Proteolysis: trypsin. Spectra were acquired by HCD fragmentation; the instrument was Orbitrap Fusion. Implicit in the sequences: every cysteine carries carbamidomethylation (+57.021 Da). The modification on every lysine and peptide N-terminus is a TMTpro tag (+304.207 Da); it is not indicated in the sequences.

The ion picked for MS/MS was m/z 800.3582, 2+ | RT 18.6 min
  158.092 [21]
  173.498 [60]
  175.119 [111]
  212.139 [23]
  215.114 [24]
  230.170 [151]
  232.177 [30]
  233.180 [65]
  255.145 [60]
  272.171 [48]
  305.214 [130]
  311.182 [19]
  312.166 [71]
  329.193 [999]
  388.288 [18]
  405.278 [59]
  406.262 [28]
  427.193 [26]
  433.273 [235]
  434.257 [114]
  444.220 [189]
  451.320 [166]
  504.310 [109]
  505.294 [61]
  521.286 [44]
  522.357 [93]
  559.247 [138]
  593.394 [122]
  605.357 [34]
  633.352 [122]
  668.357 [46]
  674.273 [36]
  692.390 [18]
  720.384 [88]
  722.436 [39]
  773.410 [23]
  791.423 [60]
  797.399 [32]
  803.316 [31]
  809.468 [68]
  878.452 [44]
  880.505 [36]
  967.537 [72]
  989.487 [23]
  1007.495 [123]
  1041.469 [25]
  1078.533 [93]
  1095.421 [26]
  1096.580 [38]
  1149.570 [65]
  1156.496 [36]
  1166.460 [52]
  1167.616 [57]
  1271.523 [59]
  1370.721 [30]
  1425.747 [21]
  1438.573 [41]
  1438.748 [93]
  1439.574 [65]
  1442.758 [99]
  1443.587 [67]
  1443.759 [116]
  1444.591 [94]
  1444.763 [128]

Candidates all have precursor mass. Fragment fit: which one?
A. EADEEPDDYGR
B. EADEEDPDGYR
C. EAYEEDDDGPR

C: EAYEEDDDGPR. Matched b and y fragment ions: 5 for A, 5 for B and 16 for C.

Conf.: secure
Labelled peaks:
ion	m/z
y1	175.119
y2	272.171
y3	329.193
y4	444.220
y5	559.247
y6	674.273
y7	803.316
y9	1095.421
y10	1166.460
b1	434.257
b2	505.294
b3	668.357
b4	797.399
b6	1041.469
b7	1156.496
b8	1271.523
y1-NH3	158.092
y2-NH3	255.145
y3-H2O	311.182
y3-NH3	312.166
y4-NH3	427.193
a1	406.262
tag ion	305.214
Probable co-eluting peptide: QAESASEAAK/2 at m/z 800.44, with y1 451.320, b2 504.310, y2 522.357, y3 593.394, b3 633.352, b4 720.384, y4 722.436, b5 791.423, y5 809.468, b6 878.452, y6 880.505, y7 967.537, b7 1007.495, b8 1078.533, y8 1096.580, b9 1149.570, y9 1167.616